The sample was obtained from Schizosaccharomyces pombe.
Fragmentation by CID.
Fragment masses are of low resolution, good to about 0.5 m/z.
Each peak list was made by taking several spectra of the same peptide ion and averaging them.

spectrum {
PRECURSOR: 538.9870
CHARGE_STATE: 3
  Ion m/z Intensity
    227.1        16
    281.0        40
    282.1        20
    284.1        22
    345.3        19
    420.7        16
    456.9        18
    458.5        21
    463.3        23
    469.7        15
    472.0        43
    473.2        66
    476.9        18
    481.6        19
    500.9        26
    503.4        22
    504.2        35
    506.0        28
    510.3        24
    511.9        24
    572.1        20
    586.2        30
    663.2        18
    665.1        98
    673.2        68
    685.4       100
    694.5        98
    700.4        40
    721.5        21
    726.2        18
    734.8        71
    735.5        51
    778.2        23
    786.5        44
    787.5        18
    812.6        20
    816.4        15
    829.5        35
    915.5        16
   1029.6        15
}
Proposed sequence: LIVEFAIENIQVVK
P(correct): 99%
Chemical formula: C76H127N17O21
Intensity explained: 47%
Bond coverage: 9 of 13
Protein: Uncharacterized RNA-binding protein C4F6.14 (SPBC4F6.14, O74400)
Protein positions: 599-612
Protein's organism: Schizosaccharomyces pombe
Residues the ladder does not order: V3-A6
Ions assigned: b12^2 = 685.4; b13^2 = 734.8; b6 = 673.2; y4 = 473.2; b7 = 786.5; y8^2 = 472.0; y6 = 700.4; y7 = 829.5; y5 = 586.2; b8^2 = 458.5; b10^2 or y10-H2O^2 = 572.1; y3 = 345.3; b7 M+1 = 787.5; b8 = 915.5; b2 = 227.1; b9 = 1029.6